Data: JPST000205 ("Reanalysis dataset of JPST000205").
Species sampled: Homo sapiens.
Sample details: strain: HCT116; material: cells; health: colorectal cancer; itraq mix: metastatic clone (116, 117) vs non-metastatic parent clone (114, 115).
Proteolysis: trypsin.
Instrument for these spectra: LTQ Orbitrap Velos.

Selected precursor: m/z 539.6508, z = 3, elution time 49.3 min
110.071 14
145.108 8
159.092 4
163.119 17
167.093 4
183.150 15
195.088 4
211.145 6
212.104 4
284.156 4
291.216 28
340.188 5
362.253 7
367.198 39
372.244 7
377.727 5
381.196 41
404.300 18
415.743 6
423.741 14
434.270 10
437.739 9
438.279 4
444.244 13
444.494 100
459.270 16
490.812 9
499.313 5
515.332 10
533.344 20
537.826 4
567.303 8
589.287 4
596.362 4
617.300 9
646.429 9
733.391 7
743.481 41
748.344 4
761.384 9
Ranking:
1) [iTRAQ4plex]-FHGQFLPLELK[iTRAQ4plex] (weak, 50%)
2) [iTRAQ4plex]-FHGQFLLPELK[iTRAQ4plex] (very weak, 25%)
3) something unlisted (very weak, 25%)
Two adjacent residues could be the other way round.
Measured neutral mass: 1615.931 Da
Marked peaks, taking the likeliest candidate:
Imm-H: 110.07
whole tag: 145.11
y1+: 291.22
PLE internal: 340.19
y5++: 372.24
b5++: 381.20
y2+: 404.30
b6++: 437.74
y3-H2O+: 515.33
y3+: 533.34
y4+: 646.43
a5+: 733.39
y5+: 743.48
b5+: 761.38